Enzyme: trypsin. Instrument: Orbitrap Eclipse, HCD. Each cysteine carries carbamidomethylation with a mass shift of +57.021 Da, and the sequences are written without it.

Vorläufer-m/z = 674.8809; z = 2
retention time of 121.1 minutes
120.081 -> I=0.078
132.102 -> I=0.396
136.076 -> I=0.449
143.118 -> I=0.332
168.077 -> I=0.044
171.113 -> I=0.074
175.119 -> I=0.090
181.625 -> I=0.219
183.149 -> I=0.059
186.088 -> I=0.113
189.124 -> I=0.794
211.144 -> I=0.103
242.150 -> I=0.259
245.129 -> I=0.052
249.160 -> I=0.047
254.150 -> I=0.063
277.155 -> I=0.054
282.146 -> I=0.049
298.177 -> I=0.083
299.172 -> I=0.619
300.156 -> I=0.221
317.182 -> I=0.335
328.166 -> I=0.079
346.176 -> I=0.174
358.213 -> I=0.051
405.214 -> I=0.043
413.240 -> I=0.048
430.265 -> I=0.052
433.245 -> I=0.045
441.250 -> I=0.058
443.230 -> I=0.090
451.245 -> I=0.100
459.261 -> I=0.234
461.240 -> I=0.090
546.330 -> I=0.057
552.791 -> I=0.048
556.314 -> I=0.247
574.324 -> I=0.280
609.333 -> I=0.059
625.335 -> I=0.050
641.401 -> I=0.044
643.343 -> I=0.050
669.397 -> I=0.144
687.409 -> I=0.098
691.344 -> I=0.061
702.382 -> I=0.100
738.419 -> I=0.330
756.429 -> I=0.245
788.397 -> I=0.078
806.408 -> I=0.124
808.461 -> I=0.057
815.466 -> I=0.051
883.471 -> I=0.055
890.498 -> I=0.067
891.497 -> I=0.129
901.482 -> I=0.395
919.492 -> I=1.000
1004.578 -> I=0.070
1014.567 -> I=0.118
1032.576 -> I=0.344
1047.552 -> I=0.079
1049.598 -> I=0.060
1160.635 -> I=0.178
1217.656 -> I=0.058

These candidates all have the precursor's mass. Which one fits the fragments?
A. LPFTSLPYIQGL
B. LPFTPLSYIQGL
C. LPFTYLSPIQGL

(B)

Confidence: 98%
Peaks accounted for: y1 (132.102) | y2 (189.124) | y3 (317.182) | y4 (430.265) | y8 (890.498) | b2 (211.144) | b3 (358.213) | b4 (459.261) | b5 (556.314) | b6 (669.397) | b7 (756.429) | b8 (919.492) | b9 (1032.576) | b10 (1160.635) | b11 (1217.656) | y2-18 (171.113) | y3-18 (299.172) | y3-17 (300.156) | y4-17 (413.240) | b4-18 (441.250) | b7-18 (738.419) | b8-18 (901.482) | b9-18 (1014.567) | a2 (183.149) | a6 (641.401) | a8 (891.497) | a9 (1004.578) | internal QG (186.088) | internal IQ (242.150) | internal PF (245.129) | internal YI-28 (249.160) | internal YI (277.155) | internal PLS (298.177) | internal PFT-18 (328.166) | internal PFT (346.176) | internal YIQ (405.214) | internal PFTP (443.230) | internal PLSY (461.240) | internal PLSYI (574.324) | internal PFTPLS (643.343) | internal PLSYIQ (702.382) | imm. F (120.081) | imm. Y (136.076)